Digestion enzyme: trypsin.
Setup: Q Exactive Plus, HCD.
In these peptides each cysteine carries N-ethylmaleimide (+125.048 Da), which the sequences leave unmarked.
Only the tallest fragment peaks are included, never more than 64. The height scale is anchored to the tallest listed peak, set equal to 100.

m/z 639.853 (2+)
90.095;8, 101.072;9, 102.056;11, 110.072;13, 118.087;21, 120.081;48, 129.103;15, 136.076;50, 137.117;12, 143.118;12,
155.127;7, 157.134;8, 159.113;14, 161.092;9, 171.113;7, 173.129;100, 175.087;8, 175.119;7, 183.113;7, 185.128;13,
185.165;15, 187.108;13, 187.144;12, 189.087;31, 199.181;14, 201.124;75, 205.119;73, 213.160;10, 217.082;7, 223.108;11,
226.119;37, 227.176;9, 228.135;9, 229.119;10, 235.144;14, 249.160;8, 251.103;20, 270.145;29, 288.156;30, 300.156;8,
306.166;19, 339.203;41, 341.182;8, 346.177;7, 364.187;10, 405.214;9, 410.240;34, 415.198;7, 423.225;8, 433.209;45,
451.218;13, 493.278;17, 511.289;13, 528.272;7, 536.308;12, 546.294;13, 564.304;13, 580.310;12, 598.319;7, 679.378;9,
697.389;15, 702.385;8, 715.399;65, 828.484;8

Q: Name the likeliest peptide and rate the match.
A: SLSYLPQLATSV
Probability: 0.99

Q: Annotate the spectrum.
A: immonium Q (101.072); y1 (118.087); immonium Y (136.076); int(LA-CO) (157.134); int(TS-CO) (161.092); a2 (173.129); b2-H2O (183.113); int(LA) (185.128); y2-H2O (187.108); int(TS) (189.087); b2 (201.124); y2 (205.119); int(SY-CO) (223.108); int(PQ) (226.119); int(SY) (251.103); b3-H2O (270.145); b3 (288.156); y3 (306.166); int(LPQ) (339.203); int(LSY-H2O) (346.177); int(LSY) (364.187); int(PQLA) (410.240); a4 (423.225); b4-H2O (433.209); b4 (451.218); int(PQLAT) (511.289); a5 (536.308); b5-H2O (546.294); b5 (564.304); int(PQLATS) (598.319); y7-H2O (697.389); y7 (715.399); y8 (828.484)

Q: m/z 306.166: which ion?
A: m/z 306.166 represents y3, namely the last 3 residues (TSV), charge 1+.

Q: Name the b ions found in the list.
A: b2, b3, b4 and b5.